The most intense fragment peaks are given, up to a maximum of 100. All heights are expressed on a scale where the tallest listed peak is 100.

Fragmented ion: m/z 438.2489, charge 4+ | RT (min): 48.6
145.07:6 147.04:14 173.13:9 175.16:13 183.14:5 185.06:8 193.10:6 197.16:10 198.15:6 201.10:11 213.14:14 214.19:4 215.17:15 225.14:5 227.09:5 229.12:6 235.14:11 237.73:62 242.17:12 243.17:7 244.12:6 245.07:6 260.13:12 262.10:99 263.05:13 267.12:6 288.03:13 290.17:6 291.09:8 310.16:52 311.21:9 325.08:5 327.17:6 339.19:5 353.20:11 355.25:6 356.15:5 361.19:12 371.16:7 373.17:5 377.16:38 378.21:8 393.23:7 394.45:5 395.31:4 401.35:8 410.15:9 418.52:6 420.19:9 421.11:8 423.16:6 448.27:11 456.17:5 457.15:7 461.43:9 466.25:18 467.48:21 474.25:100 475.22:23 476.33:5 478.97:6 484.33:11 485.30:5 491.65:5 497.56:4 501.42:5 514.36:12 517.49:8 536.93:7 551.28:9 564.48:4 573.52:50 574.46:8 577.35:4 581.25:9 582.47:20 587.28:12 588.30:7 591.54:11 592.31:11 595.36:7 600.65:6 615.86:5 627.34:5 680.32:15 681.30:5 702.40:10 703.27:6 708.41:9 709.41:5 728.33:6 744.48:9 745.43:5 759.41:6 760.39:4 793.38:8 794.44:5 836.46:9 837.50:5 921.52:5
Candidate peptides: {"EIKLELKPPDIPDSR": 0.99}
Mods: none; Elemental formula: C78H132N20O25; Monoisotopic mass: 1748.9672 Da; Precursor error: -0.4 ppm; Share of listed intensity explained: 47%; Bonds covered: 8 of 14; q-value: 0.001; Species: Homo sapiens; Stretches of unproven order: E1-K3, E5-P9
Annotated peaks:
175.16: y1
262.10: y2
377.16: y3
474.25: y4
237.73: y4^2
587.28: y5
702.40: y6
371.16: b3
484.33: b4
582.47: b10^2
456.17: y4-18
225.14: b2-18
353.20: b3-18
466.25: b4-18
595.36: b5-18
708.41: b6-18
467.48: b8-18^2
573.52: b10-18^2
215.17: a2
378.21: y3 isotope
475.22: y4 isotope
485.30: b4 isotope

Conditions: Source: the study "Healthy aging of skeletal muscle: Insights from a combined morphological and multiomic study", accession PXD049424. The sample analysed here came from Homo sapiens. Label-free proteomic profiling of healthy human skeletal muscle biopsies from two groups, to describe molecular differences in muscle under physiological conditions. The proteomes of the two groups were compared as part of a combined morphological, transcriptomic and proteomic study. Experimental condition: material: skeletal muscle biopsy; clinical group: healthy (no neuromuscular disorder); extract: whole tissue protein lysate, tryptic digest. The peptides result from digestion with trypsin. The instrument was Orbitrap Fusion Lumos, and the fragmentation method was HCD. Fragments were measured at unit resolution, so match them within 0.5 m/z.